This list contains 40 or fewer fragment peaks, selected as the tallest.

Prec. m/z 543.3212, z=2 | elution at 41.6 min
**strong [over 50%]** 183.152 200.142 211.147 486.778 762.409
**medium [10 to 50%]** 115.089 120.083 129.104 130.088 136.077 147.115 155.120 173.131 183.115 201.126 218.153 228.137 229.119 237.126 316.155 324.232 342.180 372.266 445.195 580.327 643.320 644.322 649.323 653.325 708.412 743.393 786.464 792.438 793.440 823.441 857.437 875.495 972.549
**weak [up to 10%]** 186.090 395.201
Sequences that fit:
1. LPIISNTEAK: secure
Formula: C48H84N12O16 | Theoretical neutral mass: 1084.6128 Da | Bonds covered: 6 of 9 | Source protein: Malonyl CoA-acyl carrier protein transacylase (fabD, A0AAW9K019) | Residues: 223-232 | Residues whose order the peaks leave open: S5-E8
Assignments:
129.104	y1-H2O
130.088	y1-NH3
147.115	y1
183.152	a2
200.142	y2-H2O
201.126	y2-NH3
211.147	b2
218.153	y2
324.232	b3
486.778	y9^2
649.323	y6
762.409	y7
875.495	y8
972.549	y9

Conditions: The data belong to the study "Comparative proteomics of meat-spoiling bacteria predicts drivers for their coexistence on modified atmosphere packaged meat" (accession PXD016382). Sample conditions: material: bacterial cells; medium: meat simulation medium; time: exponential growth phase. The sample was digested using trypsin. Spectra were acquired by HCD fragmentation; the instrument was Q Exactive HF-X.